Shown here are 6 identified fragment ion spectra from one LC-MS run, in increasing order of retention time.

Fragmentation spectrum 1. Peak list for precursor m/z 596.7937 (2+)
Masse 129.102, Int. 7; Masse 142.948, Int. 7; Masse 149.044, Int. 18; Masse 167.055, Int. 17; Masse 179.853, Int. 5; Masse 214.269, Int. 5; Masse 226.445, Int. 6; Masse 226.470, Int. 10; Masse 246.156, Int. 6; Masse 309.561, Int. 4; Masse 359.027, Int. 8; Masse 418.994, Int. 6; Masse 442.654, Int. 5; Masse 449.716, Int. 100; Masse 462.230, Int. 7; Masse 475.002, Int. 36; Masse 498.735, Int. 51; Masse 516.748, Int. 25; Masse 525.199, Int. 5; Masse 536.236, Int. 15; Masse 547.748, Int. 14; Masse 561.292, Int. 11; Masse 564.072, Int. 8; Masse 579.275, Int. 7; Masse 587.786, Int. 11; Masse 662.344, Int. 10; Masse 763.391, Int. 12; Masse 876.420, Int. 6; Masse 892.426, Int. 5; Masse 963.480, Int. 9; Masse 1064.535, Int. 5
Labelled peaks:
- 246.156: y(2)
- 462.230: y(4)
- 561.292: y(5)
- 587.786: precursor-H2O++
- 662.344: y(6)
- 763.391: y(7)
- 892.426: y(8)
- 963.480: y(9)
- 1064.535: y(10)
Candidate: QTAETTVSEAR
Conf.: 99%
Mods: none
Theoretical neutral mass: 1191.5731 Da
Mass error: -0.2 ppm

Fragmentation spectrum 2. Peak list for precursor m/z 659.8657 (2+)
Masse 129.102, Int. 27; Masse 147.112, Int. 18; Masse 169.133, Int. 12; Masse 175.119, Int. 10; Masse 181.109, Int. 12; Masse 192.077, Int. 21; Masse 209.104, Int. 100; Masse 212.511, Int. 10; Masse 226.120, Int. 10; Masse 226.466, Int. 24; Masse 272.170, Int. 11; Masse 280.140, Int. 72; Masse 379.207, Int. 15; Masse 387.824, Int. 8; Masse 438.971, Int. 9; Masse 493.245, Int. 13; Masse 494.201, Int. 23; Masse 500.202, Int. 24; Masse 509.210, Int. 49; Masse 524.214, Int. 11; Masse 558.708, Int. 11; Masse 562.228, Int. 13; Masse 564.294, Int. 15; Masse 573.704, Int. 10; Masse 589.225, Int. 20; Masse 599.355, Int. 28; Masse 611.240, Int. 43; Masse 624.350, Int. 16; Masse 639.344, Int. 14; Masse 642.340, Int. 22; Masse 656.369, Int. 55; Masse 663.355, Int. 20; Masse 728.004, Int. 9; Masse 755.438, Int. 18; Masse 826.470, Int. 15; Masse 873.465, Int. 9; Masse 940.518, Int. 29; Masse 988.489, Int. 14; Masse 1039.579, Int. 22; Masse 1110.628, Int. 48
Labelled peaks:
- 129.102: y(1)-H2O
- 147.112: y(1)
- 181.109: a(2)
- 209.104: b(2)
- 280.140: b(3)
- 379.207: b(4)
- 493.245: b(5)
- 564.294: b(6)
- 599.355: y(6)
- 624.350: y(13)++
- 639.344: y(7)-NH3
- 656.369: y(7)
- 663.355: b(7)
- 755.438: y(8)
- 826.470: y(9)
- 940.518: y(10)
- 988.489: b(11)
- 1039.579: y(11)
- 1110.628: y(12)
Candidate: AHAVNAVGPGNLAK
Conf.: 99%
Mods: none
Theoretical neutral mass: 1317.7153 Da
Mass error: +1.1 ppm

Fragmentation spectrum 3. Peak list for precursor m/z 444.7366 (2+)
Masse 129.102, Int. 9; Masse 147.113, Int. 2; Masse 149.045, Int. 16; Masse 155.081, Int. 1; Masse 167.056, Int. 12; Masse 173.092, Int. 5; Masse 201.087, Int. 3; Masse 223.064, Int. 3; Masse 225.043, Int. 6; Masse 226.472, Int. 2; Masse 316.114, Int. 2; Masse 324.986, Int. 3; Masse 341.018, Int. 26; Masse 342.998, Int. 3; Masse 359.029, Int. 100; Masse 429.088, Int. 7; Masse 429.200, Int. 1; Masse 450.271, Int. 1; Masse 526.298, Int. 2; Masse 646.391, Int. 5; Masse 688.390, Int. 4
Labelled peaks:
- 129.102: y(1)-H2O
- 147.113: y(1)
- 173.092: a(2)
- 201.087: b(2)
- 688.390: y(6)
Candidate: AEAEDLLK
Conf.: 90%
Mods: none
Theoretical neutral mass: 887.4600 Da
Mass error: -1.5 ppm

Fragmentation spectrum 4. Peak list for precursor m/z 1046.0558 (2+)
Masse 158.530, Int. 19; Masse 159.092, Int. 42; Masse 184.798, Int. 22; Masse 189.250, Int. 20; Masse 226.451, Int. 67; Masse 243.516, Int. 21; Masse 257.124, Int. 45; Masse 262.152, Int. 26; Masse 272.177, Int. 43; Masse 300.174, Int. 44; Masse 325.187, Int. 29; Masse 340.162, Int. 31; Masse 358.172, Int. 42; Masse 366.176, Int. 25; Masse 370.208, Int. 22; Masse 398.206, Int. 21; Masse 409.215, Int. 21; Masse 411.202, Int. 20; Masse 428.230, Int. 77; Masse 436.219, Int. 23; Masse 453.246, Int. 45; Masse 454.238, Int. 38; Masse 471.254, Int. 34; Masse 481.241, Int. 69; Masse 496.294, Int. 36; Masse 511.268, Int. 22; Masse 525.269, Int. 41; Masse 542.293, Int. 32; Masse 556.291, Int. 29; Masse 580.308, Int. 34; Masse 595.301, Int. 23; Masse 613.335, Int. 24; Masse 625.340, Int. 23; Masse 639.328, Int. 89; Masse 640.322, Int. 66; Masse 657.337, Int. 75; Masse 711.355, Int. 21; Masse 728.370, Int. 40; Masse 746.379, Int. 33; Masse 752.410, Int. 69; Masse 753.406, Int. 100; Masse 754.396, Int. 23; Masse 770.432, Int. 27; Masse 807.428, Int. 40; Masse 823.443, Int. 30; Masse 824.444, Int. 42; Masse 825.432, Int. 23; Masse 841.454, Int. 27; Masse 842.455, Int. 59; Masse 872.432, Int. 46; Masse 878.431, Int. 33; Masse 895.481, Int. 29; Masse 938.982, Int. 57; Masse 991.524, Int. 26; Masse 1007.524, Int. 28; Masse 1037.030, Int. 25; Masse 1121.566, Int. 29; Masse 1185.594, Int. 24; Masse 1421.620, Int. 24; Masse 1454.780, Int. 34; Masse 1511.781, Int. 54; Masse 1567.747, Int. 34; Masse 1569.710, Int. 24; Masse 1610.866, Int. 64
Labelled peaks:
- 453.246: a(4)
- 481.241: b(4)
- 580.308: b(5)
- 807.428: b(8)
- 872.432: y(8)
- 938.982: y(18)++
- 1037.030: precursor-H2O++
- 1185.594: y(11)
- 1454.780: y(14)
- 1511.781: y(15)
- 1610.866: y(16)
Candidate: LTHEVGGLVVVDHSAAAPYR
Conf.: 90%
Mods: none
Theoretical neutral mass: 2090.0909 Da
Mass error: +2.9 ppm

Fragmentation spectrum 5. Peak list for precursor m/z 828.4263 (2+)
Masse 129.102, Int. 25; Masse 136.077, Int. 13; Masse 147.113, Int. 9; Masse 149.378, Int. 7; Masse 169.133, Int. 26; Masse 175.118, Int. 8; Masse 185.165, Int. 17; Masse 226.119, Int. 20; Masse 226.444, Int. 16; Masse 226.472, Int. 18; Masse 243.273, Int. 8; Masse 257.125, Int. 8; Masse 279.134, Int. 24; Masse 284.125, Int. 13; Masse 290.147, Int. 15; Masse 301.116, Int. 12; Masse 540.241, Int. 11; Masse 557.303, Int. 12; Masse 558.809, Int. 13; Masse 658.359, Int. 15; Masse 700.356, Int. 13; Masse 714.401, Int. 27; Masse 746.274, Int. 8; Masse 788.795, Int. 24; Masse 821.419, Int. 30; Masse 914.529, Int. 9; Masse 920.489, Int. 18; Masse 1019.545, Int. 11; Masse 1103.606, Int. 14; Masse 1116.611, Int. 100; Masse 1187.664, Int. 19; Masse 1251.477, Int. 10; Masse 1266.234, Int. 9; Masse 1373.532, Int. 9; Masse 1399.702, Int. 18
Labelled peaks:
- 136.077: immonium Y
- 175.118: y(1)
- 257.125: b(3)
- 284.125: int. PDA
- 290.147: y(2)
- 540.241: b(6)
- 557.303: y(5)
- 558.809: y(10)++
- 658.359: y(6)
- 700.356: y(13)++
- 821.419: y(7)
- 920.489: y(8)
- 1019.545: y(9)
- 1116.611: y(10)
- 1187.664: y(11)
- 1399.702: y(13)
Candidate: AANPDAPVVYTGPLDR
Conf.: 99%
Mods: none
Theoretical neutral mass: 1654.8315 Da
Mass error: +4.0 ppm

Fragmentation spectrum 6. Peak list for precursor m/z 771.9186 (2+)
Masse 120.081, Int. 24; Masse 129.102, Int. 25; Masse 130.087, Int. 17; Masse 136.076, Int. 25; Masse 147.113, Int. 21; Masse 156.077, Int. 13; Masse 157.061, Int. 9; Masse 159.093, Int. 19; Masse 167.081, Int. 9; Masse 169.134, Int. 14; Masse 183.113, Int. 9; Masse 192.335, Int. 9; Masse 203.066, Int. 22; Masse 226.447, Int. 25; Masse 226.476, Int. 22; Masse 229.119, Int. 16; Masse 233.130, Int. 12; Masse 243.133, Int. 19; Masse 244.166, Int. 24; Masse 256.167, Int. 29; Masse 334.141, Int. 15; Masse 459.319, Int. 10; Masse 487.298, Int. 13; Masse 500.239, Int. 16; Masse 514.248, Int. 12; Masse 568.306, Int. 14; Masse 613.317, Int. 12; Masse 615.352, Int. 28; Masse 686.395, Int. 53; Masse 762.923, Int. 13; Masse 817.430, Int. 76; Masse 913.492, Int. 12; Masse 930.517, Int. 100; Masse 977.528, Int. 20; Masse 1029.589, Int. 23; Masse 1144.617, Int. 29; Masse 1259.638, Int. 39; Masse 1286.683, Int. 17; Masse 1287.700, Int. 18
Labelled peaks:
- 229.119: int. ID
- 487.298: y(5)
- 514.248: b(5)
- 613.317: b(6)
- 615.352: y(6)
- 686.395: y(7)
- 762.923: precursor-H2O++
- 817.430: y(8)
- 913.492: y(9)-NH3
- 930.517: y(9)
- 1029.589: y(10)
- 1144.617: y(11)
- 1259.638: y(12)
Candidate: LGIDDVLMAQAAGIR
Conf.: 99%
Mods: none
Theoretical neutral mass: 1541.8236 Da
Mass error: -0.6 ppm

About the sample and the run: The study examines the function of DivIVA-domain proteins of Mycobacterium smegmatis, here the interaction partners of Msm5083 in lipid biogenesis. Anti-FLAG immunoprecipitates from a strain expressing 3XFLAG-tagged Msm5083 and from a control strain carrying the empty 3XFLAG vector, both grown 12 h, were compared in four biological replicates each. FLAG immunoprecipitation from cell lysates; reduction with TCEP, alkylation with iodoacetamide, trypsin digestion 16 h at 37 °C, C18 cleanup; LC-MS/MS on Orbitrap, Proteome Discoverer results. Sample conditions: organism: Mycobacterium smegmatis; material: cell lysate immunoprecipitate; treatment: anti-FLAG pull-down; time: 12 h growth. Enzymatic digestion was performed using trypsin. Instrument: orbitrap; fragmentation: HCD.